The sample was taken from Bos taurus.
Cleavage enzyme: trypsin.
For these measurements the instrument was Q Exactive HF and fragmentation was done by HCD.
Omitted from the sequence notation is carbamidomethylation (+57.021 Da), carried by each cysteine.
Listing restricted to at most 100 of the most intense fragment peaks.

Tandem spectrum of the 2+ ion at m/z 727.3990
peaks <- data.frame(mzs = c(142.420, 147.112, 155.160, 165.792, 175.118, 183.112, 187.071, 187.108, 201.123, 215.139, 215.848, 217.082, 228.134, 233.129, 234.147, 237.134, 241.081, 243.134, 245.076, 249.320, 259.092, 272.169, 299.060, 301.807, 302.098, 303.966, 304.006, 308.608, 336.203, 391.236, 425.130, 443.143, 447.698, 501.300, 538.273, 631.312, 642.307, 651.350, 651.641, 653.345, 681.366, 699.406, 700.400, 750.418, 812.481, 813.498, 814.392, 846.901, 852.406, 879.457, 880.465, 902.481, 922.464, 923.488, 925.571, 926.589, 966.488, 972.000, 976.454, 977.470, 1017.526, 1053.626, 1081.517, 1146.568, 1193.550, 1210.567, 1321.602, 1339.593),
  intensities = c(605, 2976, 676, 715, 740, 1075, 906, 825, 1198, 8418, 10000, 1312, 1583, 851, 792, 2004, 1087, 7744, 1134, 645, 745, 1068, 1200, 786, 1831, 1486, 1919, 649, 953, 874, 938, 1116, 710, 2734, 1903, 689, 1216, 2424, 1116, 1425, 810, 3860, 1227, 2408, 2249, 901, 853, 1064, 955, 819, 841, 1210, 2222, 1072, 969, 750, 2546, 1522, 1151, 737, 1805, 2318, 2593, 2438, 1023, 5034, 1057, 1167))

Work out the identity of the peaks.
| m/z | ion |
|---|---|
| 147.112 | y1 +K |
| 234.147 | y2 +S |
| 501.300 | y5 +PGL |
| 699.406 | y7 +PT |
| 812.481 | y8 +L |
| 925.571 | y9 +L |
| 1053.626 | y11 +GA |
| 187.071 | b2 +GE |
| 302.098 | b3 +D |
| 642.307 | b7 |

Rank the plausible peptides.
GEDVGALLPTPGLSK (0.99)
Apparently also in the isolation window: IEEDSEVLM(+15.99)MIK [z=2] - b2 243.134, y3 391.236, y4 538.273, y9 1081.517, y10 1210.567